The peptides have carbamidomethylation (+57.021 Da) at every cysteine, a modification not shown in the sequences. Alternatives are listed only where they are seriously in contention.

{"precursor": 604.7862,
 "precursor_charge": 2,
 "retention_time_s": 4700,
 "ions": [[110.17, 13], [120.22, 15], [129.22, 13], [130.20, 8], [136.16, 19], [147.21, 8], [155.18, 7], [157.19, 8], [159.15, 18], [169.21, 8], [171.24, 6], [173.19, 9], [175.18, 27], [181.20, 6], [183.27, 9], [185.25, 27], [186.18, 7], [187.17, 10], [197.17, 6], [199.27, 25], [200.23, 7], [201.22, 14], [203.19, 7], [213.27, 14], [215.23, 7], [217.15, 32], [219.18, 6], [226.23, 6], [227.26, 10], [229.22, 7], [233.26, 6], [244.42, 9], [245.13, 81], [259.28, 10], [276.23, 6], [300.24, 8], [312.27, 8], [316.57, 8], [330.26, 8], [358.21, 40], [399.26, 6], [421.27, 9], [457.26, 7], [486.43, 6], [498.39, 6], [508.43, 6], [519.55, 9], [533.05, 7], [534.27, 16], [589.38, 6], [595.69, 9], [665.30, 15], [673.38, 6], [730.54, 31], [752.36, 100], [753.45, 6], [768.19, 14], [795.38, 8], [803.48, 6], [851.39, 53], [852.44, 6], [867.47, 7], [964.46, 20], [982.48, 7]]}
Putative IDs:
* DELVSMLMDR | 0.99
Modifications: none
Chemical formula: C49H85N13O18S2
Precursor error: +0.1 ppm
Intensity explained: 48%
Bonds covered: 7 of 9
Observed mass: 1207.558 Da
Stretches of unproven order: D1-E2, M8-D9
Ion assignments: y1-H2O 157.19, y1 175.18, a2 217.15, b2 245.13, a3 330.26, b3 358.21, y3 421.27, b4 457.26, y4 534.27, p-H2O++ 595.69, y5 665.30, y6 752.36, y6 isotope 753.45, y7 851.39, y7 isotope 852.44, y8 964.46

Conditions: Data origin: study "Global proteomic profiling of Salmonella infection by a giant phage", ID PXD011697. The sample derives from Salmonella phage SPN3US. Recorded for this sample: material: cells; medium: M9CA medium with glucose. Enzyme: trypsin. Source instrument: Orbitrap Fusion Lumos. The fragment scans are low resolution (about ±0.5 m/z).